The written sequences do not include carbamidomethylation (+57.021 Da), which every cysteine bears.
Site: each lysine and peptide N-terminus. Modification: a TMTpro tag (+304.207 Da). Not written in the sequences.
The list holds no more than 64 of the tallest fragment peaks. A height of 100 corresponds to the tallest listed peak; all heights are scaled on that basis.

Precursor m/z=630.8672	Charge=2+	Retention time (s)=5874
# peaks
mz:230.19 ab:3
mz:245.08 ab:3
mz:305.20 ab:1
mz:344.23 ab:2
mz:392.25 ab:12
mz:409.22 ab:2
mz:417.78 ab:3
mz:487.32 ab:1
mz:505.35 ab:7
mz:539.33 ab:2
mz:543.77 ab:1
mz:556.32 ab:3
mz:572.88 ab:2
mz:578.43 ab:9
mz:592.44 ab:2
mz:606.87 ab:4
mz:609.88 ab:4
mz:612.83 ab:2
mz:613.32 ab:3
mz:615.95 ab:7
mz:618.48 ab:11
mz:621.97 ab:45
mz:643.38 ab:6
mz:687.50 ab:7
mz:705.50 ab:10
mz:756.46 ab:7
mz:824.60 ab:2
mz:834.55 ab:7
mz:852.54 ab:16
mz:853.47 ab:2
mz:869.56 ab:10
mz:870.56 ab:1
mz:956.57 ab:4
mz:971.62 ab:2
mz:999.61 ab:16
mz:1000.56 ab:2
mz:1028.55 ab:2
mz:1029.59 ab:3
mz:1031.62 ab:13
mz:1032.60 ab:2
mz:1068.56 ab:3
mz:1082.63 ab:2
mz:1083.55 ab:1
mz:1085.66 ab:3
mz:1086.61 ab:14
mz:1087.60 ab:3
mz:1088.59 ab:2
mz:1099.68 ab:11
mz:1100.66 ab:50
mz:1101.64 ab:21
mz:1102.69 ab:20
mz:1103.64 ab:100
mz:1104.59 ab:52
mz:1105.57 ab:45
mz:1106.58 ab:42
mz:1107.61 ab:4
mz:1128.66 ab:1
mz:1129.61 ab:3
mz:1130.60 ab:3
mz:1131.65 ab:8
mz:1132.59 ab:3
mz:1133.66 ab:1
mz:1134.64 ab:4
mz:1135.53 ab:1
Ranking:
* SLLSFFSR (prob. 99%)
Formula: C53[13C]7H94N12[15N]2O15
Theoretical neutral mass: 1259.7199 Da
Precursor mass error: -0.0 ppm
Matched intensity: 30%
Backbone bonds with an ion: 7 of 7
Precursor neutral mass: 1259.720 Da
Order not fixed by the main ion series: none
Ion assignments: 245.08 [y2-NH3], 392.25 [b1], 409.22 [y3], 487.32 [b2-H2O], 505.35 [b2], 556.32 [y4], 618.48 [b3], 621.97 [parent-H2O++], 643.38 [y5], 687.50 [b4-H2O], 705.50 [b4], 756.46 [y6], 834.55 [b5-H2O], 852.54 [b5], 853.47 [b5 isotope], 869.56 [y7], 870.56 [y7 isotope], 999.61 [b6], 1000.56 [b6 isotope], 1068.56 [b7-H2O], 1086.61 [b7], 1087.60 [b7 isotope]

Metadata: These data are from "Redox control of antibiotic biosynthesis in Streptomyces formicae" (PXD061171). Biological source: Streptomyces formicae. Conditions of this sample: material: whole-cell biomass; medium: SFM agar; time: 5 days growth. Protease used: trypsin. Spectra were acquired by CID fragmentation; the instrument was Orbitrap Eclipse. The fragment scans are low resolution (about ±0.5 m/z).